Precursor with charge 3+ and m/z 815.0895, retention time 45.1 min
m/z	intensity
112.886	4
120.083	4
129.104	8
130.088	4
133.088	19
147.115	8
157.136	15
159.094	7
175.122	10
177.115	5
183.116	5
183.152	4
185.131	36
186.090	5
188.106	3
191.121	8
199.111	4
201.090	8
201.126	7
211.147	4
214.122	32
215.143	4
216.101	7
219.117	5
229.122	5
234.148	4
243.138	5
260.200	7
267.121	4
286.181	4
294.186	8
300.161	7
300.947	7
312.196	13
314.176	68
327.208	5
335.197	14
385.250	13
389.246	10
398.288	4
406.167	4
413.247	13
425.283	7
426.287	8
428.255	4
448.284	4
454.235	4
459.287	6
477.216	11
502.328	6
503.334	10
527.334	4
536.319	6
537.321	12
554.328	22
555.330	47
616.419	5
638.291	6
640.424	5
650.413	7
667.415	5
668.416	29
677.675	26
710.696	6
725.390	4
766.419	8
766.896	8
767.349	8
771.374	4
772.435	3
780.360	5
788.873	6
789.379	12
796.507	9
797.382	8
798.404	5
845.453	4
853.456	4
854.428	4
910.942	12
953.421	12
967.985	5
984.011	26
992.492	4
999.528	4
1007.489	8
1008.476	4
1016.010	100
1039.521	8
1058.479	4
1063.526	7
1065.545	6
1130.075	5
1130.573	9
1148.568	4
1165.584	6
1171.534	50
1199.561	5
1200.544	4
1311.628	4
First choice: IAEVPLNEEEQKAM[Oxidation]ENSAGVLR 90%
Precursor error: +16.6 ppm
Taxon: Brochothrix thermosphacta
Residues the ladder does not order: P5-L6, N7-K12, E15-L21
Fragment assignments: y1 at 175.122 | y8 at 845.453 | y9 at 992.492 | y10 at 1063.526 | y16^2+ at 910.942 | y18^2+ at 1016.010 | y19^2+ at 1065.545 | y19^3+ at 710.696 | y20^2+ at 1130.075 | y21^2+ at 1165.584 | b2 at 185.131 | b3 at 314.176 | b4 at 413.247 | y4-H2O at 426.287 | y18-CH4SO^2+ at 984.011 | y18-NH3^2+ at 1007.489 | a2 at 157.136 | a3 at 286.181 | a4 at 385.250 | int SAG at 216.101 | int AEV at 300.161 | int PLNE at 454.235 | y20^2+ 13C at 1130.573

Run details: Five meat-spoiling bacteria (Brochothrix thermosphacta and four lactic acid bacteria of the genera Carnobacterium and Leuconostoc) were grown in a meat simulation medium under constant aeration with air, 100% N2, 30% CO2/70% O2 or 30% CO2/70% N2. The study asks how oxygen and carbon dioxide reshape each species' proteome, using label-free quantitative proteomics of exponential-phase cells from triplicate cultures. Sample details: material: bacterial cells; medium: meat simulation medium; time: exponential growth phase. The protease here was trypsin. MS instrument: Q Exactive HF-X | fragmentation: HCD.